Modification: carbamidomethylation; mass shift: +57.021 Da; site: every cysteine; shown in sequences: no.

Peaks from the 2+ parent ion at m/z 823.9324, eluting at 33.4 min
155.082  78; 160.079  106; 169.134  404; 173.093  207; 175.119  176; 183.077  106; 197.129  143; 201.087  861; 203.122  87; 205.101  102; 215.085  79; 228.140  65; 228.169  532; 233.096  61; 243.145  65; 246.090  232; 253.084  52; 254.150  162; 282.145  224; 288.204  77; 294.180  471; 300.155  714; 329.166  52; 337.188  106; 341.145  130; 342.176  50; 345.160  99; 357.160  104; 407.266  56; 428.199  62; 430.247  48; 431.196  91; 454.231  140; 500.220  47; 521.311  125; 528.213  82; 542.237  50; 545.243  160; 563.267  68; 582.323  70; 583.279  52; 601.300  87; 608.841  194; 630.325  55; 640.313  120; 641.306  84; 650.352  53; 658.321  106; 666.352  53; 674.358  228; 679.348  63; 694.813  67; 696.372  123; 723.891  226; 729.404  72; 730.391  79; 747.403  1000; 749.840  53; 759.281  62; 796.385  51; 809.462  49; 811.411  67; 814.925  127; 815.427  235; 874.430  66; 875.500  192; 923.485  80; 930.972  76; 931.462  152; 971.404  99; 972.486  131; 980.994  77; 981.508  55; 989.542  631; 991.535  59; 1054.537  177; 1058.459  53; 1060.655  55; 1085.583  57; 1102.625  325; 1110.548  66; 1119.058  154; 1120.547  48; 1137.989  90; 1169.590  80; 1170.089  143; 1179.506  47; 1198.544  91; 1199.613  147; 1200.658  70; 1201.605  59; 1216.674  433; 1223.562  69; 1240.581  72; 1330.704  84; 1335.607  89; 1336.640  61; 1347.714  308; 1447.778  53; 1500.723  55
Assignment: EAVMNINKPENLFK 99%
Mods: none | Error: +0.3 ppm | Intensity explained: 57% | Bond coverage: 11 of 13 | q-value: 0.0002 | Species: Equus caballus
What each peak is:
747.403	y6+
201.087	b2+
300.155	b3+
989.542	y8+
294.180	y2+
1216.674	y10+
1102.625	y9+
1347.714	y11+
815.427	p-NH3++
246.090	internal MN
674.358	y11++
723.891	y12++
282.145	b3-H2O+
173.093	a2+
608.841	y10++
875.500	y7+
545.243	b5+
454.231	internal PENL
341.145	internal PEN
814.925	p-H2O++
521.311	y4+
640.313	b6-H2O+
183.077	b2-H2O+
658.321	b6+
345.160	internal VMN
431.196	b4+
601.300	internal PENLF
528.213	b5-NH3+
1223.562	b11-NH3+
243.145	internal NK
407.266	y3+
630.325	a6+
650.352	y5+
342.176	internal NIN

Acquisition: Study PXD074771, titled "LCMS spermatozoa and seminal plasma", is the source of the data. The specimen is from Equus caballus. Ejaculates separated into seminal plasma and sperm pellet; proteins digested and analysed by Vanquish nanoLC with Orbitrap Exploris 240 in DDA mode; Sequest HT search against horse UniProt proteome, 1% FDR. Sample conditions: material: spermatozoa (semen pellet). enzyme=trypsin. Fragmentation technique: HCD.